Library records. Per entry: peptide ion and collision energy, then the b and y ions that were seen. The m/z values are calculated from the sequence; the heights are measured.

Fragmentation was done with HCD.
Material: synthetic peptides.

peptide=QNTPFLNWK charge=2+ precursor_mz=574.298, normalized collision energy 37
147.113   45 y(1)
243.109   46 b(2)
333.192   100 y(2)
344.156   19 b(3)
402.724   39 y(6)²⁺
447.235   98 y(3)
510.269   1 y(8)²⁺
560.319   76 y(4)
707.388   68 y(5)
804.440   89 y(6)
905.488   16 y(7)
1001.484   1 b(8)
1019.531   4 y(8)

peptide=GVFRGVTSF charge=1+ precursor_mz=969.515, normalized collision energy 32
157.097   7 b(2)
166.086   12 y(1)
253.118   10 y(2)
304.166   25 b(3)
354.166   10 y(3)
460.267   100 b(4)
517.288   16 b(5)
616.357   14 b(6)
666.357   18 y(6)
717.404   14 b(7)
813.425   8 y(7)

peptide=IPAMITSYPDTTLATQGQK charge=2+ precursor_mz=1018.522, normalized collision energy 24
211.144   5 b(2)
282.181   8 b(3)
413.222   32 b(4)
526.306   27 b(5)
627.353   11 b(6)
714.385   5 b(7)
877.449   19 b(8)
961.980   16 y(18)²⁺
1062.543   3 y(10)
1159.595   100 y(11)
1322.659   22 y(12)
1409.691   24 y(13)
1510.738   43 y(14)
1623.822   14 y(15)
1825.900   5 y(17)

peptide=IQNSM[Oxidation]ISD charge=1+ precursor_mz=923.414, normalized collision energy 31
242.150   100 b(2)
356.193   48 b(3)
443.225   57 b(4)
590.260   99 b(5)
703.344   31 b(6)

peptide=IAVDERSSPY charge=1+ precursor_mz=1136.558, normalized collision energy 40
182.081   5 y(1)
185.128   53 b(2)
279.134   82 y(2)
284.197   9 b(3)
399.224   15 b(4)
528.266   6 b(5)
609.299   22 y(5)
684.367   18 b(6)
738.342   100 y(6)

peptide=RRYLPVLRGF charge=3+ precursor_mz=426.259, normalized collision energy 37
157.108   39 b(2)²⁺
166.086   50 y(1)
223.108   12 y(2)
238.640   21 b(3)²⁺
295.182   18 b(4)²⁺
296.184   21 y(5)²⁺
313.210   9 b(2)
343.708   22 b(5)²⁺
344.711   13 y(6)²⁺
393.243   47 b(6)²⁺
449.785   19 b(7)²⁺
476.273   4 b(3)
492.293   64 y(4)
589.357   3 b(4)
591.361   55 y(5)
686.410   2 b(5)
688.414   100 y(6)
785.478   5 b(6)
801.498   7 y(7)
898.562   2 b(7)
964.561   5 y(8)

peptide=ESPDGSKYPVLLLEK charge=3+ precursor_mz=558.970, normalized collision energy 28
147.113   10 y(1)
217.082   15 b(2)
276.155   12 y(2)
308.207   4 y(5)²⁺
389.239   19 y(3)
406.268   60 y(7)²⁺
487.800   10 y(8)²⁺
502.324   33 y(4)
551.847   4 y(9)²⁺
595.363   4 y(10)²⁺
615.408   79 y(5)
623.874   27 y(11)²⁺
681.387   38 y(12)²⁺
714.476   23 y(6)
729.914   100 y(13)²⁺
773.430   8 y(14)²⁺
811.529   62 y(7)
864.373   2 b(8)
974.592   12 y(8)

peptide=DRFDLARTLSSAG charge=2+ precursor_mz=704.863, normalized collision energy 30
147.076   3 y(2)
234.108   3 y(3)
272.135   4 b(2)
321.140   1 y(4)
419.204   3 b(3)
437.730   4 b(7)²⁺
488.254   3 b(8)²⁺
534.231   25 b(4)
544.796   2 b(9)²⁺
588.312   3 b(10)²⁺
631.828   4 b(11)²⁺
647.349   100 y(12)²⁺
667.347   5 b(12)²⁺
691.373   3 y(7)
718.352   2 b(6)
762.410   3 y(8)
875.495   20 y(9)
990.521   3 y(10)
1137.590   7 y(11)

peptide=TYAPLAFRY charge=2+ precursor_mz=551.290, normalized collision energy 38
265.118   54 b(2)
336.155   4 b(3)
338.182   4 y(2)
383.716   19 y(6)²⁺
485.251   8 y(3)
556.288   46 y(4)
669.372   40 y(5)
766.425   100 y(6)
837.462   59 y(7)
1000.525   3 y(8)

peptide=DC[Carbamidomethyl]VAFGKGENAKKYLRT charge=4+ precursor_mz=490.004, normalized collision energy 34
120.066   5 y(1)
276.065   46 b(2)
276.167   3 y(2)
340.708   9 y(5)²⁺
375.133   5 b(3)
389.251   8 y(3)
404.756   4 y(6)²⁺
436.586   6 y(11)³⁺
440.274   3 y(7)²⁺
446.170   2 b(4)
455.593   26 y(12)³⁺
497.296   8 y(8)²⁺
504.616   70 y(13)³⁺
528.295   100 y(14)³⁺
552.314   34 y(4)
561.318   45 y(15)³⁺
561.817   2 y(9)²⁺
590.328   46 y(10)²⁺
614.661   5 y(16)³⁺
654.375   13 y(11)²⁺
680.409   26 y(5)
682.886   65 y(12)²⁺
756.420   30 y(13)²⁺
791.939   16 y(14)²⁺
808.504   4 y(6)
879.541   2 y(7)
993.584   2 y(8)
1179.648   3 y(10)

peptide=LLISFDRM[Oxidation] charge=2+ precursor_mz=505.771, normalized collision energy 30
166.053   1 y(1)
227.175   80 b(2)
322.154   7 y(2)
340.259   4 b(3)
392.687   6 y(6)²⁺
437.181   6 y(3)
584.250   24 y(4)
671.282   93 y(5)
784.366   100 y(6)
897.450   10 y(7)

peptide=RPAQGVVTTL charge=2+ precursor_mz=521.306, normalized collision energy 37
132.102   25 y(1)
233.150   51 y(2)
254.161   5 b(2)
255.643   6 b(5)²⁺
305.177   11 b(6)²⁺
325.198   2 b(3)
334.197   3 y(3)
354.711   2 b(7)²⁺
405.235   5 b(8)²⁺
453.257   11 b(4)
510.278   55 b(5)
609.347   100 b(6)
708.415   64 b(7)
809.463   28 b(8)
910.510   9 b(9)

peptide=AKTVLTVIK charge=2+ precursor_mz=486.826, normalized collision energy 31
147.113   21 y(1)
200.139   52 b(2)
260.197   19 y(2)
301.187   8 b(3)
359.265   9 y(3)
400.255   3 b(4)
451.308   15 y(8)²⁺
460.313   16 y(4)
513.340   3 b(5)
573.397   24 y(5)
614.387   2 b(6)
672.465   28 y(6)
713.456   4 b(7)
773.513   100 y(7)
901.608   1 y(8)

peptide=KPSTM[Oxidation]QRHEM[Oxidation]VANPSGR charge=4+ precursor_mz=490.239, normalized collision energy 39
157.097   5 b(3)²⁺
175.119   13 y(1)
208.616   19 y(4)²⁺
226.155   5 b(2)
232.140   7 y(2)
301.156   2 y(6)²⁺
319.172   30 y(3)
371.182   16 b(9)³⁺
371.842   3 y(10)³⁺
416.225   100 y(4)
420.194   20 b(10)³⁺
423.219   3 b(7)²⁺
453.217   2 b(11)³⁺
491.748   13 b(8)²⁺
530.268   51 y(5)
547.261   3 b(14)³⁺
556.269   23 b(9)²⁺
557.259   4 y(10)²⁺
561.270   2 b(5)
601.305   26 y(6)
629.787   25 b(10)²⁺
635.309   2 y(11)²⁺
679.321   3 b(11)²⁺
699.339   3 y(12)²⁺
700.374   4 y(7)
714.840   2 b(12)²⁺